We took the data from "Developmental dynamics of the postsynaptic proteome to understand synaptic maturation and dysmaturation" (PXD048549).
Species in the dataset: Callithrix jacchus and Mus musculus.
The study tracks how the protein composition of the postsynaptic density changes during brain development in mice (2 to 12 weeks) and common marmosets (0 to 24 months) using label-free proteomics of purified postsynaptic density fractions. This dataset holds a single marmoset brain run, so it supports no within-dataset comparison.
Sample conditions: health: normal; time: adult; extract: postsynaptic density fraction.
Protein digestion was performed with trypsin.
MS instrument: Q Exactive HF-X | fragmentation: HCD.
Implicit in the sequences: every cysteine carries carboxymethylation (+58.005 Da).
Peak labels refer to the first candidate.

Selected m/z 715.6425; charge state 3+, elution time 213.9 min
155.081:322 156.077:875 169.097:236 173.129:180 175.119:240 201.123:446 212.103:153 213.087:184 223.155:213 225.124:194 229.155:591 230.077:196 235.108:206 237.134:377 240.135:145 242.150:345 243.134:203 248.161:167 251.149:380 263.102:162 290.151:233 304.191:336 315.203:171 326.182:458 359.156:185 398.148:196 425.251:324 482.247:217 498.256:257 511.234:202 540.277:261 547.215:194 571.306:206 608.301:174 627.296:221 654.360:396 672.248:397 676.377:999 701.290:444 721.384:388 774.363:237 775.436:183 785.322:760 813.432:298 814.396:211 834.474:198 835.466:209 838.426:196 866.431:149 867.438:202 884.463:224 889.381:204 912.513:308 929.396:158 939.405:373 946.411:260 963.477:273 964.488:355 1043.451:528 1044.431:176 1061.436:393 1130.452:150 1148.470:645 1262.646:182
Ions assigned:
ion	m/z
y1	156.077
y10	1043.451
y3	326.182
y6	701.290
b5	672.248
y2-H2O	251.149
b2	237.134
b8	939.405
y4	425.251
y5	540.277
b4	511.234
internal GGD	230.077
b3	398.148
internal PGYGGD	547.215
y8	929.396
Interpretation: VHCLCLPGYGGDLCDVGLH 99%
Calculated mass: 2143.9013 Da
Explained intensity: 28%
Backbone bonds with an ion: 12 of 18
Protein's organism: Callithrix jacchus
Termini: one end was not made by the enzyme